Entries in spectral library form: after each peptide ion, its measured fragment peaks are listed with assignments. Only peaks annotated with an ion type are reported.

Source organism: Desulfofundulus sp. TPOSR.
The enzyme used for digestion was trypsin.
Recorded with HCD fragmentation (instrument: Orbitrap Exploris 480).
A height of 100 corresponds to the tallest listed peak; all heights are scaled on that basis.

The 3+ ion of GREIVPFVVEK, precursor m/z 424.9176
BEGIN PEAKS
102.056[5.4] "imm E"
120.082[6.8] "imm F"
129.103[18.8] "y1-18"
130.087[5.8] "y1-17"
147.113[14.4] "y1"
171.150[3.7] "int. VV-28"
199.145[5.0] "int. VV"
217.135[14.1] "int. PF-28"
229.121[3.9] "int. VE"
245.129[24.3] "int. PF"
247.146[4.2] "int. FV"
258.147[11.2] "y2-18"
276.156[15.4] "y2"
326.693[4.2] "b6^2+"
343.174[22.9] "b3"
344.200[24.1] "int. VPF"
359.712[41.5] "y6^2+"
375.227[24.9] "y3"
428.265[33.5] "a4"
456.259[100.0] "b4"
474.296[26.9] "y4"
527.333[32.2] "a5"
555.327[59.9] "b5"
572.310[5.7] "int. PFVVE"
621.365[29.4] "y5"
718.416[54.2] "y6"
799.449[6.9] "b7"
END PEAKS
Match probability: 0.99

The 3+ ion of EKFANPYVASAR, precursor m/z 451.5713
BEGIN PEAKS
136.076[44.1] "imm Y"
175.120[17.8] "y1"
333.190[12.4] "y3"
404.227[71.9] "y4"
503.296[100.0] "y5"
572.287[9.7] "b5-18"
573.271[19.5] "b5-17"
590.298[20.8] "b5"
666.355[15.5] "y6"
669.336[10.2] "b6-18"
687.344[8.6] "b6"
END PEAKS
Match probability: 0.99

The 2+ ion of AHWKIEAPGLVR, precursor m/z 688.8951
BEGIN PEAKS
110.072[24.5] "imm H"
175.120[28.9] "y1"
181.109[19.5] "a2"
209.104[100.0] "b2"
315.182[16.9] "int. WK"
395.186[48.9] "b3"
541.352[19.3] "y5"
584.851[22.6] "y10^2+"
612.383[27.3] "y6"
636.364[13.7] "b5"
653.380[15.0] "y11^2+"
741.427[51.9] "y7"
854.515[70.1] "y8"
982.611[68.6] "y9"
1168.690[81.6] "y10"
END PEAKS
Match probability: 0.99